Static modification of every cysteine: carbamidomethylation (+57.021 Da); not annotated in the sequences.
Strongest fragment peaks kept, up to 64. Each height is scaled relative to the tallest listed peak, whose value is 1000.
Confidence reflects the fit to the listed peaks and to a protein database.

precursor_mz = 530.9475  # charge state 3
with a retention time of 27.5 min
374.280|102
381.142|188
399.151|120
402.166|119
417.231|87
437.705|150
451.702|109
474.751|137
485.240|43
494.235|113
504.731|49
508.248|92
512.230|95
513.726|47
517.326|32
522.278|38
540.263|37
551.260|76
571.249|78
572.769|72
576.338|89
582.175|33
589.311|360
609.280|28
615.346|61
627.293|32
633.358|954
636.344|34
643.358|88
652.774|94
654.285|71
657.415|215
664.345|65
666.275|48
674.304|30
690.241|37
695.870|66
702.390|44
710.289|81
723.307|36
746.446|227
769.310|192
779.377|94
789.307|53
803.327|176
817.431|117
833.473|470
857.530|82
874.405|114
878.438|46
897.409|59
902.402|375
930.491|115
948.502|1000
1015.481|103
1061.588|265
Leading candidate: EASELIDSIGSDVKK
Match confidence: near certain, 99%
Next best: none
Chemical formula: C67H115N17O27; Calculated mass: 1589.8148 Da; Intensity explained: 50%; Neutral mass: 1589.821 Da; Order taken from the database: E1-A2, S3-L5, S11-D12, V13-K15
Peaks accounted for: 374.280 -> y3, 399.151 -> b4-H2O, 474.751 -> y9^2, 512.230 -> b5-H2O, 576.338 -> y5, 615.346 -> y6-H2O, 633.358 -> y6, 643.358 -> y12-H2O^2, 695.870 -> y13^2, 746.446 -> y7, 833.473 -> y8, 930.491 -> y9-H2O, 948.502 -> y9, 1015.481 -> b10, 1061.588 -> y10

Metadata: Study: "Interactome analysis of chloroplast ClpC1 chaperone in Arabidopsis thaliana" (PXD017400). Species of origin: Arabidopsis thaliana. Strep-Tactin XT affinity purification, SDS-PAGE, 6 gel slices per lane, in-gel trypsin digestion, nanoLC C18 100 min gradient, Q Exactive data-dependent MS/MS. The sample: material: rosette leaf, StrepTactin affinity eluate. Proteolytic enzyme: trypsin. The spectra were recorded on Q Exactive.